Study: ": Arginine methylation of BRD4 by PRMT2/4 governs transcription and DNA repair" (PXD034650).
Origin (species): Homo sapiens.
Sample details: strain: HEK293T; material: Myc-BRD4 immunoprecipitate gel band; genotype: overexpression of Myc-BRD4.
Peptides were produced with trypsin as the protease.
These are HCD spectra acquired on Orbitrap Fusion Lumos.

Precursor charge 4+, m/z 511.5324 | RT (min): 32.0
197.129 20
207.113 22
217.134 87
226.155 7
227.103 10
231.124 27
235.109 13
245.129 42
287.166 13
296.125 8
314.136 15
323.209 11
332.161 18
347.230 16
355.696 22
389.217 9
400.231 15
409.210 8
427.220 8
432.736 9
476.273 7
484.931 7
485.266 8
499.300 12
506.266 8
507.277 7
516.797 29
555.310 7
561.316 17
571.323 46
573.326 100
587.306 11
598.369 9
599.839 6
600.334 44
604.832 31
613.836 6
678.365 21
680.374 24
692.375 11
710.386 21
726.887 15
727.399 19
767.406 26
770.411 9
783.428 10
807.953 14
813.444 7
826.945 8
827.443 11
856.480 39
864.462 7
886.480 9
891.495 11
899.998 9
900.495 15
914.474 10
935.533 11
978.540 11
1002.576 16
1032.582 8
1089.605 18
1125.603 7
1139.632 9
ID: PFSPSLRPEPPKHPESIK 99%
Mods: none
Elemental formula: C94H147N25O26
Mass error: +2.7 ppm
Explained intensity: 63%
Protein's organism: Homo sapiens
Measured neutral mass: 2042.100 Da
Termini: one end was not made by the enzyme
Residues the ladder does not order: P1-F2, S5-E9, P11-K12, S16-K18
Assigned peaks:
y3 +SIK	347.230
y4 +E	476.273
y5 +P	573.326
y5^2	287.166
y6 +H	710.386
y6^2	355.696
y8 +PK	935.533
y9 +P	1032.582
y9^2	516.797
y14^2	807.953
y15^2 +P	856.480
y15^3	571.323
y16^2 +S	899.998
y16^3	600.334
b2 +PF	245.129
b3 +S	332.161
b9^2	506.266
y5-H2O	555.310
y6-H2O	692.375
b13-H2O^2	726.887
a2	217.134
precursor-NH3^4	507.277
int FS-CO	207.113
int PK	226.155
int PE	227.103
int FS	235.109
int PES-H2O	296.125
int PES	314.136
int PPK	323.209
int PESI	427.220
int PSLRPE	680.374
y16^2 iso1	900.495